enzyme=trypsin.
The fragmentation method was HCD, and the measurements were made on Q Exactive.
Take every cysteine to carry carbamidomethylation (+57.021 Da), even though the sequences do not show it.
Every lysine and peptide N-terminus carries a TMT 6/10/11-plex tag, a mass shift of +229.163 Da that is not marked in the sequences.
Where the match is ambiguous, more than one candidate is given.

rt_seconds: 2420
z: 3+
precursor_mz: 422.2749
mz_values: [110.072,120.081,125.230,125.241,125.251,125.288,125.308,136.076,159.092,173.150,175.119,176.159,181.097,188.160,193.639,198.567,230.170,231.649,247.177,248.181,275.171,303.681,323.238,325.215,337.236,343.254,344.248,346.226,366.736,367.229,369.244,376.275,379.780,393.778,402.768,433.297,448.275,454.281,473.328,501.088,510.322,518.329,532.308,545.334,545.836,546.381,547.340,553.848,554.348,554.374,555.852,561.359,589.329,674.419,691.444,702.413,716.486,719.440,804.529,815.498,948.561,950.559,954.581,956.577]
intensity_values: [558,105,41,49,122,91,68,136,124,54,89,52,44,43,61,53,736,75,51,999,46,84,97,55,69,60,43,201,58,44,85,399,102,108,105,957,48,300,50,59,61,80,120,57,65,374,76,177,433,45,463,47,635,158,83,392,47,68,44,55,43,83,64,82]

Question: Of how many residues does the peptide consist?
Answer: Residue count: 7.

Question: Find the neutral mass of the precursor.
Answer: A neutral mass of 1263.803 Da follows from (m/z − 1.00728) × 3.

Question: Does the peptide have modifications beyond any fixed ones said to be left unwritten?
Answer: No reportable modification.

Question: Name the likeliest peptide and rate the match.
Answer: RYGLLGK (0.99)

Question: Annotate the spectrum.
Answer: 136.076: immonium Y, 193.639: b1++, 230.170: whole tag, 275.171: b2++, 303.681: b3++, 376.275: y1+, 433.297: y2+, 532.308: b2-NH3+, 546.381: y3+, 589.329: b3-NH3+, 691.444: a4+, 702.413: b4-NH3+, 716.486: y5+, 719.440: b4+, 815.498: b5-NH3+

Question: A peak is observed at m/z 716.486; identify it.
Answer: m/z 716.486: y5+, the last 5 residues (GLLGK), charge 1+.

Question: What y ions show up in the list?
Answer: y1, y2, y3 and y5.

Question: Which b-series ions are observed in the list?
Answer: b1, b2, b3 and b4.